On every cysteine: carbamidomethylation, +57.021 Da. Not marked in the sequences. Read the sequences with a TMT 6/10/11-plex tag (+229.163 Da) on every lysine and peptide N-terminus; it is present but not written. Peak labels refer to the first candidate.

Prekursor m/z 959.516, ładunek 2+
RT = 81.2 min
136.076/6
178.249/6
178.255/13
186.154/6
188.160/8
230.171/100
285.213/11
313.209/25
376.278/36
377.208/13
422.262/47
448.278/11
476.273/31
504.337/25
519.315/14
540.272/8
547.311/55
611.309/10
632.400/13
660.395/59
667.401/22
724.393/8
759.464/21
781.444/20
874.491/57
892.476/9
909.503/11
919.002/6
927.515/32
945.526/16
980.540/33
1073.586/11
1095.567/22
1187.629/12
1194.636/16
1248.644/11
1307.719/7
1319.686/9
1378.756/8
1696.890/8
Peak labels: 376.278 [y1 +K], 504.337 [y2 +Q], 667.401 [y3 +Y], 781.444 [y4 +N], 909.503 [y5 +Q], 980.540 [y6 +A], 1095.567 [y7 +D], 1194.636 [y8 +V], 1307.719 [y9 +L], 1378.756 [y10 +A], 377.208 [b1 +M(+15.99)], 540.272 [b2 +Y], 611.309 [b3 +A], 724.393 [b4 +L], 892.476 [y5-NH3], 476.273 [b2-CH4SO], 547.311 [b3-CH4SO], 660.395 [b4-CH4SO], 759.464 [b5-CH4SO], 874.491 [b6-CH4SO], 945.526 [b7-CH4SO], 1073.586 [b8-CH4SO], 1187.629 [b9-CH4SO], 927.515 [prec-CH4SO²⁺], 136.076 [immonium Y], 230.171 [intact tag]
Shortlist: {"M(+15.99)YALVDAQNYQK": 0.99}
Molecular formula: C80[13C]8H138N18[15N]2O25S
Calculated monoisotopic mass: 1917.0072 Da
Share of listed intensity explained: 77%
Bonds covered: 11 of 11
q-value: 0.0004
Source protein: Uncharacterized protein (Dhaf_0992, B8FYG5)
Measured neutral mass: 1917.017 Da
Stretches of unproven order: none

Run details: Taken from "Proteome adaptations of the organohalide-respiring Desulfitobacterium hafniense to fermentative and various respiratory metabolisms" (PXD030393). Sample origin: Desulfitobacterium hafniense DCB-2. Recorded for this sample: strain: DCB-2; material: cells; extract: OFF-Gel peptide fraction; fraction: 06. Enzyme: trypsin. MS/MS on Orbitrap Fusion Lumos, fragmentation by HCD.